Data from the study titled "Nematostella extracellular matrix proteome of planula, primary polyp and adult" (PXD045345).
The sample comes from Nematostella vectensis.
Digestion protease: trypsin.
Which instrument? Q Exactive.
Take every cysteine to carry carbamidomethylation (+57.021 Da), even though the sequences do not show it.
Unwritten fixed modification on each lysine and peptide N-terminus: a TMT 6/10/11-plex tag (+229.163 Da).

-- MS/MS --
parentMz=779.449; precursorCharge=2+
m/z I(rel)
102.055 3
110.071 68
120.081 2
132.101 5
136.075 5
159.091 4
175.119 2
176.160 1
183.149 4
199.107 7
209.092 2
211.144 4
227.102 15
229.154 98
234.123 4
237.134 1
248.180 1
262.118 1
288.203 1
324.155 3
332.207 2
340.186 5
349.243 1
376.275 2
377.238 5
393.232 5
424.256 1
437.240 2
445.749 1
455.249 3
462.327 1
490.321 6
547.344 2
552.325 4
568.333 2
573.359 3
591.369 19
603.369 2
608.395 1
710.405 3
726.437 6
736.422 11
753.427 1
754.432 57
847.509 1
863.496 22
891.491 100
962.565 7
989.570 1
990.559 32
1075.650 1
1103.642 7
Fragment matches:
mz,ion
102.055,imm. E
110.071,imm. H
120.081,imm. F
132.101,y1
136.075,imm. Y
199.107,PE-CO internal
209.092,PE-H2O internal
211.144,y2-H2O
227.102,PE internal
229.154,y2
237.134,HV internal
324.155,PEP internal
340.186,y3-H2O
349.243,a1
377.238,b1
437.240,y4-H2O
455.249,y4
462.327,a2
490.321,b2
552.325,b7++
568.333,y5
573.359,b3-H2O
591.369,b3
726.437,a4
736.422,b4-H2O
754.432,b4
863.496,a5
891.491,b5
962.565,a6
990.559,b6
1075.650,a7
1103.642,b7
Rank 1: FLTYHVLPEPL 0.99
Modifications: only the fixed ones | Share of listed intensity explained: 93% | Bonds covered: 9 of 10 | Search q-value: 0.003 | Protein match: FAS1 domain-containing protein (NEMVEDRAFT_v1g238669, A7RJ38) | Position in protein: 315-325 | Protein's organism: Nematostella vectensis | Neutral mass: 1556.883 Da | Termini: one end was not made by the enzyme | Order not fixed by the main ion series: P8-E9